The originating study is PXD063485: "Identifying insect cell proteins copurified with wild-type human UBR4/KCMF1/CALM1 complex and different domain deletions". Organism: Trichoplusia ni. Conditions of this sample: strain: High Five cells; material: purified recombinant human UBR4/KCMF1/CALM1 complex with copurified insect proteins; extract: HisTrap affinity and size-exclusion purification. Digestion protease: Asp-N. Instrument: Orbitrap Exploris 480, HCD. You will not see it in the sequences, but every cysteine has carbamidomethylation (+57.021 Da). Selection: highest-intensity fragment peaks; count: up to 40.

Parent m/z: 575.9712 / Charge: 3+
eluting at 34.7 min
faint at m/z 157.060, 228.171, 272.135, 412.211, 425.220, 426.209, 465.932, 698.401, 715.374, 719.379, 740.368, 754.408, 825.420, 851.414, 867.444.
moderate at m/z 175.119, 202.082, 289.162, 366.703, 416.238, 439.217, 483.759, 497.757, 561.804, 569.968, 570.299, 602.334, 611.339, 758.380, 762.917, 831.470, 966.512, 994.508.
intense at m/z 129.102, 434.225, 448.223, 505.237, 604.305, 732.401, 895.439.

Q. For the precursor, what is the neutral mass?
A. (m/z − 1.00728) × 3 = 1724.892 Da.

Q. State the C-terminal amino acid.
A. Arginine, i.e. R.

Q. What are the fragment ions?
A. {"y6+": 732.401, "y5+": 604.305, "b8++": 448.223, "b8+": 895.439, "y4+": 505.237, "b7+": 758.380, "y2+": 289.162, "y7+": 831.470, "b10++": 561.804, "b9+": 994.508, "y6++": 366.703, "b9++": 497.757, "parent-NH3+++": 570.299, "b8-H2O++": 439.217, "a9+": 966.512, "b2+": 202.082, "b11++": 611.339, "b11-H2O++": 602.334, "y1+": 175.119, "parent-H2O+++": 569.968, "y13++": 762.917, "y7++": 416.238, "b13++": 719.379, "a8+": 867.444, "b7-H2O+": 740.368, "y12++": 698.401, "y6-NH3+": 715.374, "internal VK": 228.171, "y13-NH3++": 754.408, "y2-NH3+": 272.135, "y12+++": 465.932}

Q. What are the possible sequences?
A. SNEARVTHVKVSENR
Reliability: near certain, 99%